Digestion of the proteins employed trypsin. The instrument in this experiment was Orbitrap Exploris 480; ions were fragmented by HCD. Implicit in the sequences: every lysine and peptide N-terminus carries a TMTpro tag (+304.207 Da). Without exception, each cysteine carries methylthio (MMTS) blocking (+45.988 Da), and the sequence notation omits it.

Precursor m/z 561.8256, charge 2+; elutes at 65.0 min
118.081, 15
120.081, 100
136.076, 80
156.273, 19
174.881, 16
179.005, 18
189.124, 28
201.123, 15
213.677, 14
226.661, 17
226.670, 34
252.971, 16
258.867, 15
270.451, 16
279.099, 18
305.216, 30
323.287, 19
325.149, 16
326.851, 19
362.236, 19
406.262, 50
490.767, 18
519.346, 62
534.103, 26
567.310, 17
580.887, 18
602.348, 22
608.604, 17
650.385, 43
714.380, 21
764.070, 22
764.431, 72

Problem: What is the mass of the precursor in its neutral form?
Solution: 1121.637 Da, calculated as (m/z − 1.00728) × 2.

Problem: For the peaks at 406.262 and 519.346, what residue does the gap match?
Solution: The peaks are 113.084 apart, matching leucine or isoleucine (L/I) with residue mass 113.084.

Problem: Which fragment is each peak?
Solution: {"y2 +GL": 189.124, "b1 +T": 406.262, "b2 +L": 519.346, "b3 +M": 650.385, "b4 +N": 764.431, "whole tag": 305.216}

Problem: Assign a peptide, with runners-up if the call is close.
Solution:
1. TLMNLGGL (confidence 0.98)

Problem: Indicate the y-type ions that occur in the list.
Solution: y2.

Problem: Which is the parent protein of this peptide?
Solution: Transgelin-2 (TAGLN2, P37802), residues 128 to 135.

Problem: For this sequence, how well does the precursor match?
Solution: The mass error is -6.5 ppm, as the calculated m/z is 561.8292.